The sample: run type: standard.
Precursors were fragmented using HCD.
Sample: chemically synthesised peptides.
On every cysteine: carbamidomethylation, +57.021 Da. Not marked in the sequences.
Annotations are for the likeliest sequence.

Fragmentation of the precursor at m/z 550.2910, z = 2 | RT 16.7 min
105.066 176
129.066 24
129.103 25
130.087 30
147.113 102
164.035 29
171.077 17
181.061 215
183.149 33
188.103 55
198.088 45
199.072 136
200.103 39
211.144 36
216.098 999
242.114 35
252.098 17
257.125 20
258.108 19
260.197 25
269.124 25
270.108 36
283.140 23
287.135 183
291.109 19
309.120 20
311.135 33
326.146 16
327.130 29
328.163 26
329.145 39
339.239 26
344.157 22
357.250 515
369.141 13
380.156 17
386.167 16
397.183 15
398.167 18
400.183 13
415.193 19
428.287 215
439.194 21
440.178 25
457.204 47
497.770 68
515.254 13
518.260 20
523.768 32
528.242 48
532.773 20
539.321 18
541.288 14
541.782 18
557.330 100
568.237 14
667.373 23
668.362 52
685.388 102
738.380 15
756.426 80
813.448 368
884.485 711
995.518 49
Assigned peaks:
* 216.098 = b2+
* 884.485 = y9+
* 357.250 = y3+
* 813.448 = y8+
* 428.287 = y4+
* 287.135 = b3+
* 199.072 = b2-NH3+
* 147.113 = y1+
* 685.388 = y6+
* 557.330 = y5+
* 756.426 = y7+
* 497.770 = y10-H2O++
* 188.103 = a2+
* 668.362 = y6-NH3+
* 995.518 = y10-NH3+
* 198.088 = b2-H2O+
* 200.103 = int QA
* 329.145 = int AQE
* 270.108 = b3-NH3+
* 211.144 = int PI
* 183.149 = int PI-CO
* 311.135 = int AQE-H2O
* 130.087 = y1-NH3+
* 327.130 = b4-NH3+
* 328.163 = int QAGA
* 339.239 = y3-H2O+
* 260.197 = y2+
* 129.103 = y1-H2O+
* 269.124 = b3-H2O+
* 129.066 = int AG
* 667.373 = y6-H2O+
* 344.157 = b4+
* 257.125 = int QAG
* 258.108 = int QE
* 415.193 = b5+
* 541.782 = parent-NH3++
* 539.321 = y5-H2O+
* 398.167 = b5-NH3+
* 326.146 = b4-H2O+
* 386.167 = int GAQE
* 397.183 = b5-H2O+
* 541.288 = parent-H2O++
* 400.183 = int AQEA
Best hit: SQAGAQEAPIK
Estimated probability: 99%
Mods: none
Calculated mass: 1098.5669 Da
Mass error: +0.5 ppm
Matched intensity: 84%
Cleavages seen: 9 of 10